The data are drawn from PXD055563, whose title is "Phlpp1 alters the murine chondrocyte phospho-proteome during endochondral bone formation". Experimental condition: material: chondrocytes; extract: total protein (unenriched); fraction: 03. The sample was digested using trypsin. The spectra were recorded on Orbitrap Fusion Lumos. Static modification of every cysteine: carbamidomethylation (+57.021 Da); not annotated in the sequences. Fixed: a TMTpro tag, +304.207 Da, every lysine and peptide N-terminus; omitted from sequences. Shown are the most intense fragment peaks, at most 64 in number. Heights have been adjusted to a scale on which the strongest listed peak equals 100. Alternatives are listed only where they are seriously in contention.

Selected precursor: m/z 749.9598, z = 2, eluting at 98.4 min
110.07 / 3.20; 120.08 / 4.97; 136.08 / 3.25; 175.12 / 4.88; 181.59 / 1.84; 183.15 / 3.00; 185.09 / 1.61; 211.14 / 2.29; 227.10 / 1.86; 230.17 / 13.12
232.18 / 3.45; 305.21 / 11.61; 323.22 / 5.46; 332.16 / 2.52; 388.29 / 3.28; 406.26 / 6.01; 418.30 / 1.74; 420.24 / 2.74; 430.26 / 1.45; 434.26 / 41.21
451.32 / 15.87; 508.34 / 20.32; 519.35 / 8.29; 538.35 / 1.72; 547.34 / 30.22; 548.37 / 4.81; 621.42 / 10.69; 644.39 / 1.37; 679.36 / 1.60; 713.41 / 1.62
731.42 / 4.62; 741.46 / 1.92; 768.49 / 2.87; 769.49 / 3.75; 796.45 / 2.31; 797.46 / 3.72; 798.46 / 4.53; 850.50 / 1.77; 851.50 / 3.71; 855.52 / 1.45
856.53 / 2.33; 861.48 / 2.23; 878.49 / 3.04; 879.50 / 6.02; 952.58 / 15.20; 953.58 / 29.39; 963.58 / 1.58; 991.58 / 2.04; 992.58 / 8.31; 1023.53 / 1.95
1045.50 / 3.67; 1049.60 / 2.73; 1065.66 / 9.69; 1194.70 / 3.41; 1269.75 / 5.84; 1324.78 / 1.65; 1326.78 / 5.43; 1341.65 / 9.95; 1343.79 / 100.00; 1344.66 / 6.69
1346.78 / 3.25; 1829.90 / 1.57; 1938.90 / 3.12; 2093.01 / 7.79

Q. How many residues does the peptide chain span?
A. 8 residues.

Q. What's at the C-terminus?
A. Lysine, written K.

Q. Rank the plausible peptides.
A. ELPSFLGK
Estimated confidence: 99%

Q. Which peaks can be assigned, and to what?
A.
ion	m/z
y1	451.32
y2	508.34
y3	621.42
y4	768.49
y5	855.52
y6	952.58
y7	1065.66
b1	434.26
b2	547.34
b3	644.39
b4	731.42
b5	878.49
b6	991.58
b4-H2O	713.41
a1	406.26
a2	519.35
a5	850.50
a6	963.58
internal-PSF	332.16
immonium F	120.08
tag ion	305.21

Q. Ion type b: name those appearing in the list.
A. b1, b2, b3, b4, b5 and b6.

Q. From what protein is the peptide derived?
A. Protein S100-A4 (S100a4, P07091), residues 41 to 48.